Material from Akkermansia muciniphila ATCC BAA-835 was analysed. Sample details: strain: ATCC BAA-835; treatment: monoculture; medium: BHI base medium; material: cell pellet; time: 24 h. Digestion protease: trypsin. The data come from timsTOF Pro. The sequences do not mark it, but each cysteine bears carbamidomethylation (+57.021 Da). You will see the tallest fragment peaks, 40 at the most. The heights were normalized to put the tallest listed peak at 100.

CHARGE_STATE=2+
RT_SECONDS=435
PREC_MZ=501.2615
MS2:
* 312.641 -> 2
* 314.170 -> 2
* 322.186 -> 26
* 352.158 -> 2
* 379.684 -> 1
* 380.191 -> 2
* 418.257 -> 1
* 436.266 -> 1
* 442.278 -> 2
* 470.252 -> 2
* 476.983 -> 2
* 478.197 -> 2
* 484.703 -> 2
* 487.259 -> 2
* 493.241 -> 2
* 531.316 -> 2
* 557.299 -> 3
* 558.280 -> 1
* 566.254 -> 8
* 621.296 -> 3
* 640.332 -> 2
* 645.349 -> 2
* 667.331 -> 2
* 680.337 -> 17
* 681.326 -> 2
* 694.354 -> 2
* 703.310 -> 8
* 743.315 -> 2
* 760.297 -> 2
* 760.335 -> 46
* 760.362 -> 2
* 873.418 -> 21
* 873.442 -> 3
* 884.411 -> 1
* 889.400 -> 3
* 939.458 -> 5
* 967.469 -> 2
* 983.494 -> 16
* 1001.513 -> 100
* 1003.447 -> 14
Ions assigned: 322.186: y2, 352.158: y5++, 418.257: b4-H2O, 436.266: b4, 566.254: y4, 680.337: b6, 703.310: y5, 743.315: y6-NH3, 760.335: y6, 873.418: y7, 1001.513: prec
Hits: {"KLGHEDFR": "99%"}
Molecular formula: C44H68N14O13 | Error: -0.6 ppm | Intensity explained: 73% | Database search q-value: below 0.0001 | Protein: S-adenosylmethionine-dependent methyltransferase domain-containing protein (Amuc_1977, B2UNS4) | Location: 255-262 | Organism: Akkermansia muciniphila | Residues the ladder does not order: E5-D6, F7-R8